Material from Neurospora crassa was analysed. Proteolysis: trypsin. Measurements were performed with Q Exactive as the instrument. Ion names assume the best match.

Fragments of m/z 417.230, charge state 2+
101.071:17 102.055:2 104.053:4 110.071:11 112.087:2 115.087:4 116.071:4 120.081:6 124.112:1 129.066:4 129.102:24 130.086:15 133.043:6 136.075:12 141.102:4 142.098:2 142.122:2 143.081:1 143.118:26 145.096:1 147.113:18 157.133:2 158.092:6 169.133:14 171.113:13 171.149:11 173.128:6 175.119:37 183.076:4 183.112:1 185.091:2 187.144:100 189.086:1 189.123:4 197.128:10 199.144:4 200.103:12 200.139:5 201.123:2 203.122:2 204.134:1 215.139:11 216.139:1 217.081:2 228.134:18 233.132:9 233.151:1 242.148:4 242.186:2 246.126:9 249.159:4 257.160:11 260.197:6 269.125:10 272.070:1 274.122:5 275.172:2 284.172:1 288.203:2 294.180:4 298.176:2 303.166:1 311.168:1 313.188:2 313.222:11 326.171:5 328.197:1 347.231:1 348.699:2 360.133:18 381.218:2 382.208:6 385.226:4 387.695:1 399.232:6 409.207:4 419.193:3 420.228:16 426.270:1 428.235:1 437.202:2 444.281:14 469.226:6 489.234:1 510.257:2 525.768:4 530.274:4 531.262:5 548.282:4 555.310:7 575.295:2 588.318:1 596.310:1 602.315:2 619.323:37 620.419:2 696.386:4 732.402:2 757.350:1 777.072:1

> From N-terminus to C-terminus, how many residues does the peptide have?
Residues: 7.

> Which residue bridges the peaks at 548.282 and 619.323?
The match is alanine (A): gap 71.041, residue mass 71.037.

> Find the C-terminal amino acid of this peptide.
Lysine, K.

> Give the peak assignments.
[(147.113, "y1"), (260.197, "y2"), (420.228, "y3"), (548.282, "y4"), (619.323, "y5"), (732.402, "y6"), (215.139, "b2"), (129.102, "y1-H2O"), (130.086, "y1-NH3"), (242.186, "y2-H2O"), (530.274, "y4-H2O"), (531.262, "y4-NH3"), (197.128, "b2-H2O"), (187.144, "a2"), (313.188, "LAQ internal"), (360.133, "AQC[Carbamidomethyl] internal"), (101.071, "Imm-Q"), (133.043, "Imm-C(cam)")]

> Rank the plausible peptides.
* TLAQC[Carbamidomethyl]LK - very strong, 99%

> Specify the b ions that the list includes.
b2.

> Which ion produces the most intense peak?
Ion a2 is the peak at m/z 187.144: the first 2 residues (TL), charge 1+, minus CO.

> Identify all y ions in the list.
y1, y2, y3, y4, y5 and y6.